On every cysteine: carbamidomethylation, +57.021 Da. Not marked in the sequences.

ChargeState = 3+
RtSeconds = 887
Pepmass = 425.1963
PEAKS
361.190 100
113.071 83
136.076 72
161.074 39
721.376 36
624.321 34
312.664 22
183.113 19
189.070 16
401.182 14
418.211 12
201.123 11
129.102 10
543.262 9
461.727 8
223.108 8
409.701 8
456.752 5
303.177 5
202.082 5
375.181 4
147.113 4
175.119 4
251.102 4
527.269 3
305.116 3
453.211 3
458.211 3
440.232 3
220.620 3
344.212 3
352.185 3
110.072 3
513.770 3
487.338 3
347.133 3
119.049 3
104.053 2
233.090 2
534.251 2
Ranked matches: {"GMYSNPPSHGAR": "99%"}
Modifications: none
Formula: C53H80N18O17S
Calculated mass: 1272.5670 Da
Bond coverage: 9 of 11
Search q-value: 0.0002
Protein's organism: Psylliodes chrysocephalus
Order not fixed by the main ion series: G1-M2, G10-A11
Assigned peaks:
104.053	Imm-M
110.072	Imm-H
136.076	Imm-Y
161.074	a2
175.119	y1
189.070	b2
202.082	int SN
220.620	y4++
223.108	int YS-CO
233.090	int YS-H2O
251.102	int YS
303.177	y3
312.664	y6++
352.185	y7-H2O++
361.190	y7++
409.701	y8-NH3++
418.211	y8++
440.232	y4
453.211	y9-NH3++
461.727	y9++
527.269	y5
534.251	y10-H2O++
543.262	y10++
624.321	y6
721.376	y7

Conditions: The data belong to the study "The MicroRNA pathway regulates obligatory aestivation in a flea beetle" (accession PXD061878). The sample originates from Psylliodes chrysocephalus. Sample conditions: material: whole body, adult females (pool of 4). Proteolysis: trypsin. MS2 spectra: HCD, acquired on Q Exactive.